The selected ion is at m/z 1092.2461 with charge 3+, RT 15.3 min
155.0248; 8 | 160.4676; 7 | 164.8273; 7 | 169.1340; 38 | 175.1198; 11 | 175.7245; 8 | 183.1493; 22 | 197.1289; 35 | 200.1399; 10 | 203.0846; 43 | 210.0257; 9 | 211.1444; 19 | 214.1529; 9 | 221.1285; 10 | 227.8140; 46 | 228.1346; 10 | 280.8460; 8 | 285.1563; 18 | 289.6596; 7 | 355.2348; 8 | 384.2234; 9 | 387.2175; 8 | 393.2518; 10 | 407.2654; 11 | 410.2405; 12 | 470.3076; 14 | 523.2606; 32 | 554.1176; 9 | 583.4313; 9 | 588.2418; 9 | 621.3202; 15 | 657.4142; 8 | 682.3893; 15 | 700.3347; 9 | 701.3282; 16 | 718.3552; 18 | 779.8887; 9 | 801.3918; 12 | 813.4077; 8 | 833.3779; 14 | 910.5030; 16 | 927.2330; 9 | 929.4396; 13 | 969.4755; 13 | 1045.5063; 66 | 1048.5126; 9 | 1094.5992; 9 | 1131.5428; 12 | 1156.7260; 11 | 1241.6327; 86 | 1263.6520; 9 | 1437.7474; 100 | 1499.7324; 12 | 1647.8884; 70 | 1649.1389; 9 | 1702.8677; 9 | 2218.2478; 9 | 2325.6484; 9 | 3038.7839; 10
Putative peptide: TFQNNIDIGQVGINIPIPVPVPFFSFTGSR
Chance of being right: 0.90
Not ruled out: none close
Formula: C153H232N38O42 | Monoisotopic mass: 3273.7186 Da | Precursor error: -0.7 ppm | Neutral mass: 3273.716 Da
Interpreted peaks: int PV-28 (169.1340), y1 (175.1198), int IP-28 (183.1493), int PV (197.1289), int NI-28 (200.1399), int IP (211.1444), a2 (221.1285), int NI (228.1346), int GQV (285.1563), int VGIN (384.2234), int PVPV (393.2518), int PIPV (407.2654), y9^2 (523.2606), b5-17 (588.2418), y11^2 (621.3202), b6-18 (700.3347), b6-17 (701.3282), b6 (718.3552), y7 (801.3918), b7 (833.3779), b8-17 (929.4396), y9 (1045.5063), b10 (1131.5428), y11 (1241.6327), y13 (1437.7474), y15 (1647.8884)

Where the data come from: Proteins were digested with trypsin. Instrument used: Orbitrap Exploris 240.